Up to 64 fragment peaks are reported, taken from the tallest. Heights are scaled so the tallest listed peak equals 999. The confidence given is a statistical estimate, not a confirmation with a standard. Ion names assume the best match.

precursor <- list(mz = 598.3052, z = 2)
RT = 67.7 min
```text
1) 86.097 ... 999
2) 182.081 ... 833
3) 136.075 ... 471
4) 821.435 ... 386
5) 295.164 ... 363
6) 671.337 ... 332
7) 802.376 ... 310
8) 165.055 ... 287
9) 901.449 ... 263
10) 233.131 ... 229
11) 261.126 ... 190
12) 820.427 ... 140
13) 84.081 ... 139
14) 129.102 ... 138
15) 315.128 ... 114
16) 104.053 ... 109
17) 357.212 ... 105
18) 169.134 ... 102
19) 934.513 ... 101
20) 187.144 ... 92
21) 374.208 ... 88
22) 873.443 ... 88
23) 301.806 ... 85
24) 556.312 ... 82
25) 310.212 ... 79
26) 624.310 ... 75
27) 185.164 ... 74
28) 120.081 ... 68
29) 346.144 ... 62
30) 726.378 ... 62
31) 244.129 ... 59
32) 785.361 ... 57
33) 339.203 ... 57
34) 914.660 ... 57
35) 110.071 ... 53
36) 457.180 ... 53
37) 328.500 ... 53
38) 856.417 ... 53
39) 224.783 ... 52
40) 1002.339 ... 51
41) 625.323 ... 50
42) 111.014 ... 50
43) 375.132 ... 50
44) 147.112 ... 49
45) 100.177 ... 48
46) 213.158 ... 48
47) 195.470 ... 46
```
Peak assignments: 182.081 -> y1+; 295.164 -> y2+; 244.129 -> b2+; 357.212 -> b3+; 556.312 -> b5+; 671.337 -> b6+; 802.376 -> b7+; 901.449 -> b8+; 339.203 -> b3-H2O+; 785.361 -> b7-NH3+; 185.164 -> internal-VL-CO; 213.158 -> internal-VL; 315.128 -> internal-AQD; 346.144 -> internal-DMV; 375.132 -> internal-QDM; 84.081 -> imm(K-NH3); 86.097 -> imm(L/I); 104.053 -> imm(M); 136.075 -> imm(Y)
Peptide call: KDIAQDMVLY
Est. probability: 0.99
Mods: none
Theoretical neutral mass: 1194.5955 Da
Error: +0.3 ppm
Bonds covered: 7 of 9
Cleavage: one end was not made by the enzyme
Order not shown by the fragments: K1-D2, A4-Q5

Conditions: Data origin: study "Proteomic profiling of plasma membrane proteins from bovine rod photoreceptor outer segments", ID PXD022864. Species listed for the study: Bos taurus and Mus musculus. Experimental condition: material: retina serial section; section number: 1. The peptides result from digestion with trypsin. Precursors were fragmented using HCD; instrument: Q Exactive HF.